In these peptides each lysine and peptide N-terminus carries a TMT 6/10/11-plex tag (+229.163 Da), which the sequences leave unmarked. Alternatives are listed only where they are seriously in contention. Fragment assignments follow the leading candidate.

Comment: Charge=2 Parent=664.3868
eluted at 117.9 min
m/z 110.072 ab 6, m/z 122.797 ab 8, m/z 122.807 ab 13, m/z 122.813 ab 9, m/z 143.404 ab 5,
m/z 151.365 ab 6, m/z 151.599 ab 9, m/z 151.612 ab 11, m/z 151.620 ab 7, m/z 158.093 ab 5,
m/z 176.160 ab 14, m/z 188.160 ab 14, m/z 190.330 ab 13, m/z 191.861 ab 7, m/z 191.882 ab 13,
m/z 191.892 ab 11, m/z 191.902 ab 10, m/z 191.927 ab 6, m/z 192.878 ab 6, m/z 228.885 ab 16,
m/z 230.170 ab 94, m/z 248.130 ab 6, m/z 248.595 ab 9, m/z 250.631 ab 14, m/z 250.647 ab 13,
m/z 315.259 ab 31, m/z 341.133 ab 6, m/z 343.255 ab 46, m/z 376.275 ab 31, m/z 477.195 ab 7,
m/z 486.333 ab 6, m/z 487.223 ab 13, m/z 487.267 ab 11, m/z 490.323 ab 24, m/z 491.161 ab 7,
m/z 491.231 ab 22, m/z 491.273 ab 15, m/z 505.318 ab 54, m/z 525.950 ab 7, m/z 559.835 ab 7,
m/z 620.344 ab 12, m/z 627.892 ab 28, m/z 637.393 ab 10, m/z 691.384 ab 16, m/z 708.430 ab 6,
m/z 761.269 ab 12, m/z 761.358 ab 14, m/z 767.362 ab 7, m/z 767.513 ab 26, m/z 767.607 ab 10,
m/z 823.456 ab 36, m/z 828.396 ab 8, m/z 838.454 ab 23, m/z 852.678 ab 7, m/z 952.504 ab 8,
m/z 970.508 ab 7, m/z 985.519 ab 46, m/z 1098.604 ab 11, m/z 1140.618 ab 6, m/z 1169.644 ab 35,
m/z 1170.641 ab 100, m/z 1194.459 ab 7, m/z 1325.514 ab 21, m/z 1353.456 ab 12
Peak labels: 376.28 y(1); 505.32 y(2); 620.34 y(3); 691.38 y(4); 838.45 y(5); 985.52 y(6); 343.26 b(1); 490.32 b(2); 637.39 b(3); 708.43 b(4); 823.46 b(5); 952.50 b(6); 315.26 a(1); 230.17 tag ion
Top hit: LFFADEK
Probability correct: 99%
Alternative assignments: -
PTMs: only the fixed ones; Molecular formula: C58[13C]8H100N10[15N]2O16; Error: +0.1 ppm; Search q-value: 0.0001; Protein: DUF1934 domain-containing protein (BWR10_12445, A0A0E3CP94); Protein positions: 83-89; Taxon: Lacticaseibacillus rhamnosus; Measured neutral mass: 1326.759 Da

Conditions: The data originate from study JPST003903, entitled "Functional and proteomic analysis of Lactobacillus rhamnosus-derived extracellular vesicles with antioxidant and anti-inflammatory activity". The sample was obtained from Lacticaseibacillus rhamnosus. Conditions of this sample: strain: BS-Pro-8 (KCTC 15876BP); material: bacterial vesicles (extracellular vesicles and cell-derived vesicles, pooled); method: TMT 6-plex, nano-LC C18, Orbitrap Exploris 480; tmt channels: extracellular vesicles and cell-derived vesicles. The enzyme used for digestion was trypsin. The method of fragmentation was HCD.